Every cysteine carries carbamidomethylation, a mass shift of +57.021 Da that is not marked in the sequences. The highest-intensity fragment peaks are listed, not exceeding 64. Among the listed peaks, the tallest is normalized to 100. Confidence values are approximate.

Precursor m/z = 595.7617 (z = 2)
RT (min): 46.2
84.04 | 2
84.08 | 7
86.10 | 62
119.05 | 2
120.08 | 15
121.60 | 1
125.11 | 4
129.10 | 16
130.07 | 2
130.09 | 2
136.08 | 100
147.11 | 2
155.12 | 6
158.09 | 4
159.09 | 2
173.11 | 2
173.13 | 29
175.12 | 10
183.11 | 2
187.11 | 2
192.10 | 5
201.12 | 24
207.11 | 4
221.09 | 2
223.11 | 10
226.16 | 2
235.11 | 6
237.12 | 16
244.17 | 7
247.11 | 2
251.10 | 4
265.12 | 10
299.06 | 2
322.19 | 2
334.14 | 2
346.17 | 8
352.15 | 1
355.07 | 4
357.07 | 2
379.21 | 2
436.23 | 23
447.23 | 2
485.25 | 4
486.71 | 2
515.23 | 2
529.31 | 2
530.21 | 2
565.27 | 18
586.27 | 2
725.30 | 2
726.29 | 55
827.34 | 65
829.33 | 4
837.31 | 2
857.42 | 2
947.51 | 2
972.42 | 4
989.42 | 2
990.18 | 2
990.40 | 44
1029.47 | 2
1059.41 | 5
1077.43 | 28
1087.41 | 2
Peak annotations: -
Call: unassigned

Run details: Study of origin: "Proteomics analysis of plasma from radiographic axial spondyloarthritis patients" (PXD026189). Taxonomy: Homo sapiens. Sample conditions: material: depleted plasma; treatment: adalimumab; clinical group: axial spondyloarthritis, responder. Protein digestion was performed with trypsin. These spectra were measured on Q Exactive HF.